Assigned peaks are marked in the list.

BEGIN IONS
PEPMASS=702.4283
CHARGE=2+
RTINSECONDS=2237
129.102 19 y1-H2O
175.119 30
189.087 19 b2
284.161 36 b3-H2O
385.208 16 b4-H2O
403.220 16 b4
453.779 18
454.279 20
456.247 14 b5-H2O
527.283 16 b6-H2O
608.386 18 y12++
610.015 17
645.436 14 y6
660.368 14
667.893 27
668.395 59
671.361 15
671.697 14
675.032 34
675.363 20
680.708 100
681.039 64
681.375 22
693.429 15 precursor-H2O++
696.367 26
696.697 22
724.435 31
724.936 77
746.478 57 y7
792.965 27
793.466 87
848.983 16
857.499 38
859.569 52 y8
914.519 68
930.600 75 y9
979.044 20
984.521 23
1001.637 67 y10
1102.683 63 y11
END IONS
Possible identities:
  TSLTAAITSVLAKK [0.99]
Modifications: none
Calculated monoisotopic mass: 1402.8395 Da
Mass error: +1.8 ppm
Intensity explained: 36%
Cleavages seen: 7 of 13
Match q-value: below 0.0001
Protein match: Elongation factor Tu (tuf, B2UQY9)
Residues: 26-39
Neutral mass: 1402.842 Da

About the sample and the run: Species: Akkermansia muciniphila ATCC BAA-835. Conditions of this sample: strain: MucT (ATCC BAA-835); material: cells; medium: basal medium; treatment: vehicle control; time: 12 h. The enzyme used for digestion was trypsin. Instrument: Orbitrap Exploris 480; fragmentation: HCD.